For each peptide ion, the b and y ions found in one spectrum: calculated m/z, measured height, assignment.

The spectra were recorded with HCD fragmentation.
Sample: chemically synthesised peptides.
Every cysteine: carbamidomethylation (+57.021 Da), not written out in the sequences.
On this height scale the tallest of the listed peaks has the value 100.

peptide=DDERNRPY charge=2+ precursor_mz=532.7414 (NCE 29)
(231.061,2)[b2]  (279.134,10)[y2]  (353.193,9)[y5++]  (393.678,12)[b6++]
(417.714,100)[y6++]  (435.235,3)[y3]  (475.228,28)[y7++]  (516.205,2)[b4]
(549.278,4)[y4]  (630.248,2)[b5]  (786.349,1)[b6]

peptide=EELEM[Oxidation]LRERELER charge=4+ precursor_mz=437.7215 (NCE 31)
(175.119,20)[y1]  (329.849,1)[y7+++]  (351.698,7)[y5++]  (367.544,8)[y8+++]
(416.220,5)[y6++]  (416.556,28)[y9+++]  (459.570,100)[y10+++]  (497.265,87)[y11+++]
(540.279,9)[y12+++]  (546.288,4)[y4]  (601.795,3)[b9++]

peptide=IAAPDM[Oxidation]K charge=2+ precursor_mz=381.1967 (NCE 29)
(147.113,3)[y1]  (185.128,97)[b2]  (253.618,20)[y4++]  (256.166,8)[b3]
(289.136,4)[y5++]  (294.148,56)[y2]  (409.175,11)[y3]  (506.228,100)[y4]
(577.265,67)[y5]  (648.302,52)[y6]

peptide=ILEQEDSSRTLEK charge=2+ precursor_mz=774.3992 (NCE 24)
(147.113,24)[y1]  (227.175,26)[b2]  (276.155,28)[y2]  (356.218,15)[b3]
(389.239,5)[y3]  (484.277,6)[b4]  (580.283,6)[b10++]  (596.794,43)[y10++]
(613.319,6)[b5]  (661.315,100)[y11++]  (701.346,19)[b12++]  (717.857,34)[y12++]
(728.346,20)[b6]  (820.452,33)[y7]  (935.479,26)[y8]  (1064.522,26)[y9]
(1159.559,5)[b10]  (1192.580,17)[y10]  (1272.643,25)[b11]  (1321.623,20)[y11]
(1401.686,34)[b12]

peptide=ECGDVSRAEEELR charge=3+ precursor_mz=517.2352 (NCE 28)
(175.119,2)[y1]  (288.203,7)[y2]  (290.081,2)[b2]  (417.246,2)[y3]
(451.738,4)[y7++]  (495.254,30)[y8++]  (544.788,28)[y9++]  (546.288,4)[y4]
(602.302,14)[y10++]  (630.813,100)[y11++]  (675.331,2)[y5]  (710.828,8)[y12++]
(746.368,2)[y6]

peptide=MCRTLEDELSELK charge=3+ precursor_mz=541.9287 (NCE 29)
(147.113,9)[y1]  (260.197,21)[y2]  (275.117,6)[b4++]  (292.078,4)[b2]
(295.181,2)[y5++]  (331.659,6)[b5++]  (389.239,4)[y3]  (396.181,12)[b6++]
(448.180,4)[b3]  (453.694,20)[b7++]  (476.271,41)[y4]  (518.215,11)[b8++]
(549.227,9)[b4]  (574.757,2)[b9++]  (589.356,37)[y5]  (618.273,3)[b10++]
(662.311,20)[b5]  (666.854,20)[y11++]  (682.795,1)[b11++]  (718.398,18)[y6]
(746.869,100)[y12++]  (791.354,15)[b6]  (833.425,38)[y7]  (906.381,14)[b7]
(962.468,18)[y8]  (1035.423,20)[b8]  (1148.507,1)[b9]  (1364.582,2)[b11]